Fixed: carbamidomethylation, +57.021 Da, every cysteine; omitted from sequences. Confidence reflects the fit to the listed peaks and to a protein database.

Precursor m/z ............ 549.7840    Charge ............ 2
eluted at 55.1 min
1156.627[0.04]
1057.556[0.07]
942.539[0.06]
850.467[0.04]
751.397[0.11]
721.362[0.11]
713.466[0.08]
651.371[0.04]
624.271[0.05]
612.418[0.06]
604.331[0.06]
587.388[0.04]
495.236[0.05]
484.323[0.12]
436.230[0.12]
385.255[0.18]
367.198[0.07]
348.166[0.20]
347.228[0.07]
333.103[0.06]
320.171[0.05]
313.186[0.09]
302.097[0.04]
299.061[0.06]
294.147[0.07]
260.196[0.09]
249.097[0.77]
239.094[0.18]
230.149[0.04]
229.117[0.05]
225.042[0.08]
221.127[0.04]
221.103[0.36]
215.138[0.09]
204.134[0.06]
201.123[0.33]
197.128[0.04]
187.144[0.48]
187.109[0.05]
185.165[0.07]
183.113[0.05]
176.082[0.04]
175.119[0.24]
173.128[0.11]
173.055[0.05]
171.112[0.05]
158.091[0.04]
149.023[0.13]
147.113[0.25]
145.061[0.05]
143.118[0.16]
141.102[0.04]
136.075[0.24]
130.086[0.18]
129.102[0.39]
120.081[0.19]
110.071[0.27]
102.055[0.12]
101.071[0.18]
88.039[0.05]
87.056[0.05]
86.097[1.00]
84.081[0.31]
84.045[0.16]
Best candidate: [-17.0265]-QHVFEQSLK (prob. 99%)
Molecular formula: C50H75N13O15
Precursor error: +2.6 ppm
Intensity explained: 60%
Observed mass: 1097.553 Da
Order taken from the database: Q1-H2
Peak labels: 84.045 (a1), 84.081 (K-17 immonium), 86.097 (L/I immonium), 101.071 (Q immonium), 102.055 (E immonium), 110.071 (H immonium), 120.081 (F immonium), 129.102 (y1-18), 130.086 (y1-17), 147.113 (y1), 173.128 (SL-28 internal), 183.113 (SL-18 internal), 201.123 (SL internal), 221.103 (a2), 249.097 (b2), 260.196 (y2), 320.171 (a3), 347.228 (y3), 348.166 (b3), 367.198 (y6-18^2), 495.236 (b4), 604.331 (y5), 624.271 (b5), 751.397 (y6), 850.467 (y7)

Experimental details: The sample derives from Schistosoma mansoni. The sample: material: male head; time: adult, 45 days after mouse infection; sex: male. Digest: trypsin.